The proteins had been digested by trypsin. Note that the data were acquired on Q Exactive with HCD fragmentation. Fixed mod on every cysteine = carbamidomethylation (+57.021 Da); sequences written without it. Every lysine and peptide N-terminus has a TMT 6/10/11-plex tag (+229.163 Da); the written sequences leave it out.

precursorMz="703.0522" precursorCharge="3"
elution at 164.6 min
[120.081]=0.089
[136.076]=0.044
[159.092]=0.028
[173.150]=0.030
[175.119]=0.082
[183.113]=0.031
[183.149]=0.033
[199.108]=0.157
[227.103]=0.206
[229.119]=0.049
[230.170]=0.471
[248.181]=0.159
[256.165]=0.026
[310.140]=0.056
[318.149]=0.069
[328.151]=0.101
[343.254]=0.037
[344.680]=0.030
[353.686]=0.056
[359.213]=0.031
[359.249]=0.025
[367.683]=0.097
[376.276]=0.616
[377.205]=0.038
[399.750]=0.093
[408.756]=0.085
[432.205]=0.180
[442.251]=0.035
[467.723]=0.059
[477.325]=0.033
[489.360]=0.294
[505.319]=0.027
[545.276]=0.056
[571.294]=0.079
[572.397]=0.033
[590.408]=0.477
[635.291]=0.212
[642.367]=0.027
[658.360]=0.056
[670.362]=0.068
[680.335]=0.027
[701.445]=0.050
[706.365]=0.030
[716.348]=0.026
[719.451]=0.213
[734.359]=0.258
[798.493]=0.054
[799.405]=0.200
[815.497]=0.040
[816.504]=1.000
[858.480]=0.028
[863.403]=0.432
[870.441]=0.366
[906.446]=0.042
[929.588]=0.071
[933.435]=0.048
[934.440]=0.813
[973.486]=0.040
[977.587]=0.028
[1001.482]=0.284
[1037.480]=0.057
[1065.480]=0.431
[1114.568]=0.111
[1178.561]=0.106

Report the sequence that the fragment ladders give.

The neutral mass of the precursor (m/z 703.0522, 3+) is 2106.135 Da.

y ladder, read from the C-terminal end, beginning with water plus a proton (19.018):
y1 376.276: +357.258 = K(+229.16)
y2 489.360: +113.084 = L/I
y3 590.408: +101.048 = T
y4 719.451: +129.043 = E
y5 816.504: +97.053 = P
y6 929.588: +113.084 = L/I
MH+ - last y ion: 1177.55 = a gap that this step does not resolve

Here is the b series, read from the N-terminus and starting from a proton (1.007):
b1 377.205: +376.198 = M(+15.99) with the terminal +229.16
b3 635.291: +258.086 = perhaps E + E
b4 734.359: +99.068 = V
b5 863.403: +129.044 = E
b6 934.440: +71.037 = A
b7 1065.480: +131.040 = M
b8 1178.561: +113.081 = L/I

What the steps support is M(ox)(258.086 Da)VEAMLLPETLK; they leave the rest open. I and L are not distinguished.

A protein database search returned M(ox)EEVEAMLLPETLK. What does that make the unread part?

The gap of 258.086 is EE, calculated 258.085.
Peptide mass: 2106.136 Da (calculated).

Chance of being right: 0.99
Fragment annotation: 376.28 -> y1, 489.36 -> y2, 590.41 -> y3, 719.45 -> y4, 816.50 -> y5, 408.76 -> y5++, 929.59 -> y6, 377.21 -> b1, 635.29 -> b3, 734.36 -> b4, 863.40 -> b5, 934.44 -> b6, 1065.48 -> b7, 1178.56 -> b8, 359.25 -> y1-NH3, 572.40 -> y3-H2O, 701.45 -> y4-H2O, 798.49 -> y5-H2O, 399.75 -> y5-H2O++, 442.25 -> b2-CH4SO, 571.29 -> b3-CH4SO, 670.36 -> b4-CH4SO, 716.35 -> b4-H2O, 799.41 -> b5-CH4SO, 870.44 -> b6-CH4SO, 1001.48 -> b7-CH4SO, 1114.57 -> b8-CH4SO, 706.37 -> a4, 906.45 -> a6, 1037.48 -> a7, 199.11 -> int(PE-CO), 227.10 -> int(PE), 229.12 -> int(EV), 310.14 -> int(PET-H2O), 328.15 -> int(PET), 230.17 -> whole tag